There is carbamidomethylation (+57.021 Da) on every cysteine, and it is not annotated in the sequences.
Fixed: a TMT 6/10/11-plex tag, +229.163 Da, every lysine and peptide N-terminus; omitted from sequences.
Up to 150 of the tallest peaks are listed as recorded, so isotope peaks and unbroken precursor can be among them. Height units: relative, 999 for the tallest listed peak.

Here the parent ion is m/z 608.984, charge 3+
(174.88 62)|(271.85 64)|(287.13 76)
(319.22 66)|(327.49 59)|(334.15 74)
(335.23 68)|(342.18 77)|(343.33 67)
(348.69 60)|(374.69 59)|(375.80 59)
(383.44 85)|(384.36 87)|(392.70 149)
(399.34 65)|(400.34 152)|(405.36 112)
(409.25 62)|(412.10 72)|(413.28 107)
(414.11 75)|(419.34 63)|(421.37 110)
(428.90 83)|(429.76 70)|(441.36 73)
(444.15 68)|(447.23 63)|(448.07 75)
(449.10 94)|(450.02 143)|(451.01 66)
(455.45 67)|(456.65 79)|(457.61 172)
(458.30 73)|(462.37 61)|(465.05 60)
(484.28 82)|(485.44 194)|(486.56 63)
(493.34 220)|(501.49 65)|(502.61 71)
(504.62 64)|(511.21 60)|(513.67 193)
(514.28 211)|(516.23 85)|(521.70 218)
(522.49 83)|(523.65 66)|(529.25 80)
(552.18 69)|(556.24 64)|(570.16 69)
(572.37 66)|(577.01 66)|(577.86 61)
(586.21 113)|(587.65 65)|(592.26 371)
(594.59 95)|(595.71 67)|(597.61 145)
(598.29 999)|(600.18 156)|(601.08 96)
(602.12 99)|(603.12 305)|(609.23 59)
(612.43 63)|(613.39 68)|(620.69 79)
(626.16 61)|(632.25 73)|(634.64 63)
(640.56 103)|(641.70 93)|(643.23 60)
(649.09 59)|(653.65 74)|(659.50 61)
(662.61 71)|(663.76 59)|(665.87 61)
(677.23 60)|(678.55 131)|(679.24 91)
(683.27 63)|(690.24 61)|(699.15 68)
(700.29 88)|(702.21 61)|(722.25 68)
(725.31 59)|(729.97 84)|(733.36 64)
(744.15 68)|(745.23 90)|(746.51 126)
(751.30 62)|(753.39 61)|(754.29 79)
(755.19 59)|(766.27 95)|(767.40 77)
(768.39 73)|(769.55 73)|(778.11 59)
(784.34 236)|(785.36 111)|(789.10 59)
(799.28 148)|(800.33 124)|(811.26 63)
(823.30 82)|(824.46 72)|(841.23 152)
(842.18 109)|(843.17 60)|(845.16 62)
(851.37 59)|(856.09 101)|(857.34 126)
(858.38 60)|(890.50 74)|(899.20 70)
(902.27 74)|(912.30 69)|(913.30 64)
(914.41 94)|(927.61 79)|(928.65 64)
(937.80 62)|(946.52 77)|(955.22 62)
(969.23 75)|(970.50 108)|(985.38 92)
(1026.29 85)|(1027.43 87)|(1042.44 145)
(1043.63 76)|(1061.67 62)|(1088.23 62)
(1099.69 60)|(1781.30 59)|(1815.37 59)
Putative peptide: TGQ(deam)PGLEGERGPPGSR - 40%; else TGQPGLEGER(cit)GPPGSR - 20%; else something else - 40%
These differ only in where the modification sits.
Peak assignments, taking the likeliest candidate:
603.12  precursor-18^3
784.34  b6
521.70  y10^2
785.36  b6 13C
970.50  b8
570.16  y6
319.22  y3
1099.69  b9

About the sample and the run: The biological source of the sample is Homo sapiens. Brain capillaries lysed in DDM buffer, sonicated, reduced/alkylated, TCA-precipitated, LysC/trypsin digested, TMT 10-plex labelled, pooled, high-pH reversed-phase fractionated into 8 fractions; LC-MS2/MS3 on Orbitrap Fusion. Protease: trypsin. For these measurements the instrument was Orbitrap Fusion and fragmentation was done by CID. Expect fragment mass errors of up to 0.5 m/z.